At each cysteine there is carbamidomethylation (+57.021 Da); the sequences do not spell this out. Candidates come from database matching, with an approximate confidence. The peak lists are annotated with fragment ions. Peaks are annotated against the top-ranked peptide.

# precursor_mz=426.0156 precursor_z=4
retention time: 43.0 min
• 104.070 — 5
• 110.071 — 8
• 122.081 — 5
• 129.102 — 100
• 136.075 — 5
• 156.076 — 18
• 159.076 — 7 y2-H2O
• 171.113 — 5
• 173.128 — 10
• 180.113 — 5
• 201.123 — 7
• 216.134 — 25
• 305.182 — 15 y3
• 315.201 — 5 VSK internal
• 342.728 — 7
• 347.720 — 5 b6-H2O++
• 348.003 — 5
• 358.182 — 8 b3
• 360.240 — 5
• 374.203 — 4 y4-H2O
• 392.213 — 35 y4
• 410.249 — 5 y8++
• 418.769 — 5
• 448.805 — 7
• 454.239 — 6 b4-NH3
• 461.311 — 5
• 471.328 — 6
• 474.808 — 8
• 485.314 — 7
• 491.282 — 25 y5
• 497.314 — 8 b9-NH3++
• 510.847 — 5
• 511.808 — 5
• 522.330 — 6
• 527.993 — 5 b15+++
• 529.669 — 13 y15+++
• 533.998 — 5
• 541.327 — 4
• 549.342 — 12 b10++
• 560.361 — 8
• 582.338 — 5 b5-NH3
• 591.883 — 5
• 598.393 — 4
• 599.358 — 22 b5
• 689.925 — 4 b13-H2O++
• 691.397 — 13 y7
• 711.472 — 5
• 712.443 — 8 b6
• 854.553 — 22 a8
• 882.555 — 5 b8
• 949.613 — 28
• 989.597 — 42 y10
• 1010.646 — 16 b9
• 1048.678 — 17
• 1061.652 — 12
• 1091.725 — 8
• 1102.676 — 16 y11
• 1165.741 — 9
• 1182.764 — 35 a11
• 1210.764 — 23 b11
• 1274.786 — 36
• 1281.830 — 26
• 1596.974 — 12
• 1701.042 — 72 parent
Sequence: NSRIKLGLKSLVSKGT (low); alternatively NSRIKLGIKSLVSKGT (low)
The I/L forms fit the peaks equally well.
Observed mass: 1700.033 Da

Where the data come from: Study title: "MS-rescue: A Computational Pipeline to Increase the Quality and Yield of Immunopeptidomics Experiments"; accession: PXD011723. The sample comes from Homo sapiens. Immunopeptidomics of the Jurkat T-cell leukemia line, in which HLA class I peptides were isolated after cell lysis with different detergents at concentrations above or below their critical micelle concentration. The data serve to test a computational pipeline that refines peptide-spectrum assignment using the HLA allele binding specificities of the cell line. Recorded for this sample: strain: Jurkat; material: cells; health: T-cell acute lymphoblastic leukemia; treatment: lysis with sodium deoxycholate; dose: 0.25% (w/v); extract: HLA class I immunoprecipitation (W6/32); fraction: pooled odd fractions. The analysis was done without digesting the sample with a protease. Spectra were acquired on Orbitrap Fusion Lumos.